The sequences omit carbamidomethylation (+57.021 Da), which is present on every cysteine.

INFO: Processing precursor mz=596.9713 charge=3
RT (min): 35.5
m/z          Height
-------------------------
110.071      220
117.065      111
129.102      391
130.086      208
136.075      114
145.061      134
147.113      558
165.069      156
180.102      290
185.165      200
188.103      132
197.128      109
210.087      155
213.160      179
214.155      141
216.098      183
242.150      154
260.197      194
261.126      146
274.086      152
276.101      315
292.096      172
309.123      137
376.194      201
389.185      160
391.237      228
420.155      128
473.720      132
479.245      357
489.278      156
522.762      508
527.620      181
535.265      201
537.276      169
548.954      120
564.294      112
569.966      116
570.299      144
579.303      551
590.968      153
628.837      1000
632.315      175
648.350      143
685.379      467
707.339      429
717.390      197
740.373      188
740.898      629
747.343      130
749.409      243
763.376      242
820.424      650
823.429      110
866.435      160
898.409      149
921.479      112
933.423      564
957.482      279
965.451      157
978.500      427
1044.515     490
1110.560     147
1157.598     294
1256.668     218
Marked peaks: y1 +K 147.11, y2 +I 260.20, y3 +M 391.24, y6 +NSD 707.34, y7 +L 820.42, y8 +H 957.48, y8++ 479.25, y9 +S 1044.52, y9++ 522.76, y10 +L 1157.60, y10++ 579.30, y11 +V 1256.67, y11++ 628.84, y12++ +I 685.38, y13++ +Q 749.41, y14+++ +M[Oxidation] 548.95, y15++ +S 866.44, b2 +GS 145.06, b3 +M[Oxidation] 292.10, b4 +Q 420.16, y1-H2O 129.10, y1-NH3 130.09, y10-H2O++ 570.30, y13-NH3++ 740.90, b3-H2O 274.09, a2 117.07, precursor-H2O+++ 590.97, int(IV-CO) 185.17, int(IV) 213.16, int(QI-CO) 214.16, int(QI) 242.15, int(M[Oxidation]Q) 276.10, int(M[Oxidation]QI) 389.19, immonium H 110.07
Best match: GSM[Oxidation]QIVLSHLNSDMIK, 0.99
PTMs: oxidation on M3
Calculated monoisotopic mass: 1787.8910 Da
Precursor mass error: +0.6 ppm
Explained intensity: 66%
Bonds covered: 13 of 15
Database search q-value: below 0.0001
Residues the ladder does not order: N11-D13
Looks chimeric with: NTGGFDLIGSGR (2+, m/z 597.30): b2 216.10, y4 376.19, y5 489.28, y7 717.39, y9 921.48, y10 978.50

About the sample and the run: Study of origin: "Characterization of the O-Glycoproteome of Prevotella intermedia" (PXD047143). Derived from Prevotella intermedia ATCC 25611 = DSM 20706. Sample conditions: strain: ATCC 25611. The proteins underwent trypsin digestion. The instrument in this experiment was Orbitrap Fusion Lumos.